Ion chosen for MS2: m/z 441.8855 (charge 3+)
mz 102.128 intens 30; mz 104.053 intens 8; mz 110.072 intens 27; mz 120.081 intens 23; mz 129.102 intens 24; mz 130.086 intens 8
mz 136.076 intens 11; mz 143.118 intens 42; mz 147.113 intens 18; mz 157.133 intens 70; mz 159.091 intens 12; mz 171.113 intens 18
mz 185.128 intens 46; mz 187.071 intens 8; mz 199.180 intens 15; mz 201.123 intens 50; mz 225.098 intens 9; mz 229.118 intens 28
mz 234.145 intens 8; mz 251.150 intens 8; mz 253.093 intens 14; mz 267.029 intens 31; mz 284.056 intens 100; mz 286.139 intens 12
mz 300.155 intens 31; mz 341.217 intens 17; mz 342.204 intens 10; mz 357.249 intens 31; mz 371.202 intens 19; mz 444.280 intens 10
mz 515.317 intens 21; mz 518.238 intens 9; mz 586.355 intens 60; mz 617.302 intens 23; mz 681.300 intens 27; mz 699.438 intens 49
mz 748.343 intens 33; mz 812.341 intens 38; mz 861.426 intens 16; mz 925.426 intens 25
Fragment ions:
  147.113 y1 +K
  234.145 y2 +S
  371.202 y3 +H
  518.238 y4 +M[Oxidation]
  681.300 y5 +Y
  812.341 y6 +M
  925.426 y7 +L
  171.113 b2 +VA
  286.139 b3 +D
  129.102 y1-H2O
  130.086 y1-NH3
  617.302 y5-CH4SO
  748.343 y6-CH4SO
  861.426 y7-CH4SO
  143.118 a2
  300.155 int ADL
  342.204 int DLL
  104.053 immonium M
  110.072 immonium H
  136.076 immonium Y
Assignment: VADLLMYM[Oxidation]HSK (confident, 99%)
Molecular formula: C58H94N14O17S2
Mass error: -1.2 ppm
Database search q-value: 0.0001
Organism: Danio rerio
Measured neutral mass: 1322.635 Da

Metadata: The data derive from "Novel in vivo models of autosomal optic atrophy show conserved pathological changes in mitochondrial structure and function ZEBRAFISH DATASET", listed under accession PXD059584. Sample organism: Danio rerio. Proteolysis was carried out with trypsin. Mass spectrometer: Q Exactive. The peak lists were processed by MaxQuant, which moves fragments of known charge to their 1+ m/z.